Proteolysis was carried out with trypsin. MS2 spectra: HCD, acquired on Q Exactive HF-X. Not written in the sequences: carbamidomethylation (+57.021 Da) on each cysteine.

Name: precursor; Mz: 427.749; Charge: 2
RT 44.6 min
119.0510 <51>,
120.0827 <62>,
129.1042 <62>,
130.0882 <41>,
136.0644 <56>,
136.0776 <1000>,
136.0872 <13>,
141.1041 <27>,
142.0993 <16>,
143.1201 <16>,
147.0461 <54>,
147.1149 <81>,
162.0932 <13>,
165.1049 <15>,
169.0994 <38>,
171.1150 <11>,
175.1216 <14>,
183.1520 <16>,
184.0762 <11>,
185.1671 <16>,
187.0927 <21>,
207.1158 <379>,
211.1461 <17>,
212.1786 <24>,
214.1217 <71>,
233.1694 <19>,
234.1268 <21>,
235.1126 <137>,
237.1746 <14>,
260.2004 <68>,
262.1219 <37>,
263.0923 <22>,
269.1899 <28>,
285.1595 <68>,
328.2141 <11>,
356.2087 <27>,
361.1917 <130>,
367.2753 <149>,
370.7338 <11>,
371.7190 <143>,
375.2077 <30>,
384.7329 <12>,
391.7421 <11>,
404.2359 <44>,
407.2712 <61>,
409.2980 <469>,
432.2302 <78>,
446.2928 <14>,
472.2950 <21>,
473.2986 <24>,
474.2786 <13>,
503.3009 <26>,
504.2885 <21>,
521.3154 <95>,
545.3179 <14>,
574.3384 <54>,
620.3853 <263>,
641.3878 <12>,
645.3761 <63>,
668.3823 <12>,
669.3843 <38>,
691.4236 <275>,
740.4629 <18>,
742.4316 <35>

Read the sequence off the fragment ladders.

The precursor, m/z 427.749 with charge state 2+, has neutral mass 853.483 Da.

y-ion series, C-terminus onward, starting at 19.018 (water plus a proton):
y1 147.1149: +128.0971 = K
y2 260.2004: +113.0855 = L/I
y3 407.2712: +147.0708 = F
y4 521.3154: +114.0442 = N
y5 620.3853: +99.0699 = V
y6 691.4236: +71.0383 = A
Last y ion to MH+: 163.07 = Y

Spectrum assigned to YAVNFIK (calc. 853.470 Da). The steps do not tell L from I, so the letters chosen there are not shown by the ladders.

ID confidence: near certain
Matched peaks:
147.1149: y1+
260.2004: y2+
407.2712: y3+
521.3154: y4+
620.3853: y5+
691.4236: y6+
235.1126: b2+
129.1042: y1-H2O+
130.0882: y1-NH3+
503.3009: y4-H2O+
504.2885: y4-NH3+
207.1158: a2+
143.1201: internal AV-CO
171.1150: internal AV
214.1217: internal VN
234.1268: internal NF-CO
262.1219: internal NF
285.1595: internal AVN
361.1917: internal VNF
375.2077: internal NFI
432.2302: internal AVNF
474.2786: internal VNFI
120.0827: immonium F
136.0776: immonium Y